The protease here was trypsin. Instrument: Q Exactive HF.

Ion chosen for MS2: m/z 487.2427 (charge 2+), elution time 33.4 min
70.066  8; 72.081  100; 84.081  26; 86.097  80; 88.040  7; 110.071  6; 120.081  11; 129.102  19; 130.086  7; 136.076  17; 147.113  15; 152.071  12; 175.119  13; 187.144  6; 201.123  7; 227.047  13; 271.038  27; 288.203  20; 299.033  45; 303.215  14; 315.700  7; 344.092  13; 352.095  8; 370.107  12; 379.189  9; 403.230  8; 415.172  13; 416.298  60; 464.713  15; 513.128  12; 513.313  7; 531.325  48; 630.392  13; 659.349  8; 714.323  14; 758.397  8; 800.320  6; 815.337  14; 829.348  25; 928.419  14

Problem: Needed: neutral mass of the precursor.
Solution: 972.471 Da = 2 × (m/z − 1.00728).

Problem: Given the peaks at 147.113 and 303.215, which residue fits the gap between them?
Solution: Gap 156.102: arginine (R), residue mass 156.101.

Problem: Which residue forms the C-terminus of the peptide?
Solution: Lysine [K].

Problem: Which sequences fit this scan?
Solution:
#1 C(nem)DVDIRK	0.99

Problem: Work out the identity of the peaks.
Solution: Imm-V = 72.08 | Imm-L/I = 86.10 | y3 = 416.30 | y4 = 531.33 | Imm-K-NH3 = 84.08 | y1-H2O = 129.10 | y1 = 147.11 | y2 = 303.22 | y5 = 630.39 | b2 = 344.09 | Imm-D = 88.04 | y5²⁺ = 315.70 | y4-H2O = 513.31 | y1-NH3 = 130.09

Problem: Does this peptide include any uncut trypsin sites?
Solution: n = 1; after R6.

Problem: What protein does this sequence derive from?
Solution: Actin, cytoplasmic 2 (Actg1, P63259), residues 285 to 291 (not unique: other genes encoding it, 6).

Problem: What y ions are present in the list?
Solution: y1, y2, y3, y4 and y5.